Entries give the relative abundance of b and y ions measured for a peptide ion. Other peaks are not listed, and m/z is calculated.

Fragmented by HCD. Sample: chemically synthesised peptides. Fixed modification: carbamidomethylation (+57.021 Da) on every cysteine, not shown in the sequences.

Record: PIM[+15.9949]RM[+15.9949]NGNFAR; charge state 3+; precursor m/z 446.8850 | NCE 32
175.119 999 [y1+]
211.144 599 [b2+]
246.156 266 [y2+]
257.644 133 [b4++]
358.180 133 [b3+]
393.224 599 [y3+]
473.715 133 [b8++]
491.238 333 [y8++]
507.267 400 [y4+]
547.250 133 [b9++]
564.289 599 [y5+]
564.755 999 [y9++]
621.298 932 [y10++]
661.316 133 [b5+]
678.332 333 [y6+]
825.367 67 [y7+]

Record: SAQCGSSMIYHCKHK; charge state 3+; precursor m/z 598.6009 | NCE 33
147.113 110 [y1+]
159.076 410 [b2+]
284.172 250 [y2+]
287.135 170 [b3+]
355.182 30 [y5++]
412.267 40 [y3+]
436.713 50 [y6++]
447.166 90 [b4+]
493.255 50 [y7++]
558.776 70 [y8++]
572.297 200 [y4+]
602.292 150 [y9++]
645.808 140 [y10++]
674.318 859 [y11++]
709.356 240 [y5+]
754.334 999 [y12++]
818.363 140 [y13++]
853.882 20 [y14++]
872.420 360 [y6+]
985.504 110 [y7+]
1116.544 60 [y8+]
1203.576 40 [y9+]
1347.630 30 [y11+]

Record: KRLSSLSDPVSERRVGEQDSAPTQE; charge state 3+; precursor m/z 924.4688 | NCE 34
148.060 24 [y1+]
276.119 60 [y2+]
285.203 36 [b2+]
377.167 24 [y3+]
444.251 24 [b8++]
474.219 180 [y4+]
545.257 24 [y5+]
632.289 24 [y6+]
736.858 108 [y13++]
887.495 759 [b8+]
942.956 999 [y17++]
949.016 12 [b17++]
1070.559 36 [b19++]
1187.559 12 [y22++]
1244.102 24 [y23++]
1299.690 12 [b12+]

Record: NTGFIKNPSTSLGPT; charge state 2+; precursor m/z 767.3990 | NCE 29
216.098 214 [b2+]
217.118 999 [y2+]
273.119 71 [b3+]
274.140 357 [y3+]
420.188 143 [b4+]
533.272 143 [b5+]
557.809 143 [y11++]
759.388 428 [y8+]
775.410 143 [b7+]
1261.679 71 [y12+]
1318.700 143 [y13+]

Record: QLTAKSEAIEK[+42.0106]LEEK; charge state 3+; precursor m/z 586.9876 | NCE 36
147.113 280 [y1+]
242.150 120 [b2+]
276.155 350 [y2+]
405.198 280 [y3+]
414.235 40 [b4+]
518.282 539 [y4+]
673.364 180 [y11++]
688.388 589 [y5+]
759.406 130 [y13++]
817.430 999 [y6+]
829.441 50 [b8+]
930.514 340 [y7+]
1001.551 270 [y8+]
1071.568 50 [b10+]
1130.594 100 [y9+]
1217.626 240 [y10+]

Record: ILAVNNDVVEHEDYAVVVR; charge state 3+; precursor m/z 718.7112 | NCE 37
175.119 539 [y1+]
227.175 999 [b2+]
274.187 100 [y2+]
298.213 410 [b3+]
373.256 120 [y3+]
472.324 100 [y4+]
543.361 270 [y5+]
544.280 380 [y9++]
658.336 70 [y11++]
706.425 569 [y6+]
765.383 100 [y13++]
821.452 470 [y7+]
879.426 80 [y15++]
950.494 699 [y8+]
964.479 110 [y17++]
1087.553 749 [y9+]
1216.596 869 [y10+]
1315.664 719 [y11+]

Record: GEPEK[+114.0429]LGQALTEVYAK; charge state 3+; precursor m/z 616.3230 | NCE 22
147.113 20 [y1+]
187.071 250 [b2+]
218.150 20 [y2+]
355.690 30 [y6++]
381.213 30 [y3+]
384.698 20 [b6++]
412.232 40 [y7++]
477.238 30 [b8++]
480.282 30 [y4+]
511.779 20 [y9++]
512.757 50 [b9++]
540.290 20 [y10++]
569.299 30 [b10++]
596.832 10 [y11++]
609.324 90 [y5+]
619.822 10 [b11++]
655.305 20 [b5+]
710.372 350 [y6+]
717.901 50 [y12++]
768.389 50 [b6+]
782.422 20 [y13++]
823.456 180 [y7+]
830.949 999 [y14++]
850.928 20 [b15++]
894.493 130 [y8+]
953.469 20 [b8+]
1022.552 10 [y9+]
1024.506 30 [b9+]
1079.573 30 [y10+]

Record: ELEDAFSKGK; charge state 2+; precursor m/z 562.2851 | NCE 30
147.113 150 [y1+]
243.134 290 [b2+]
319.187 30 [y6++]
332.229 150 [y3+]
372.177 30 [b3+]
376.701 80 [y7++]
419.261 380 [y4+]
441.222 160 [y8++]
487.203 20 [b4+]
497.764 190 [y9++]
558.241 20 [b5+]
566.330 460 [y5+]
637.367 490 [y6+]
752.394 779 [y7+]
881.436 999 [y8+]
977.457 30 [b9+]
994.520 40 [y9+]

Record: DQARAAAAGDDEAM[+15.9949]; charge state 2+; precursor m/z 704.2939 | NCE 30
166.053 999 [y1+]
237.090 589 [y2+]
244.093 90 [b2+]
315.130 30 [b3+]
464.218 40 [b10++]
471.231 50 [b4+]
521.731 120 [b11++]
586.252 70 [b12++]
613.305 220 [b6+]
653.208 80 [y6+]
684.342 350 [b7+]
724.245 100 [y7+]
755.379 360 [b8+]
795.283 60 [y8+]
812.401 100 [b9+]
927.428 190 [b10+]
1042.455 330 [b11+]
1171.497 539 [b12+]
1242.535 480 [b13+]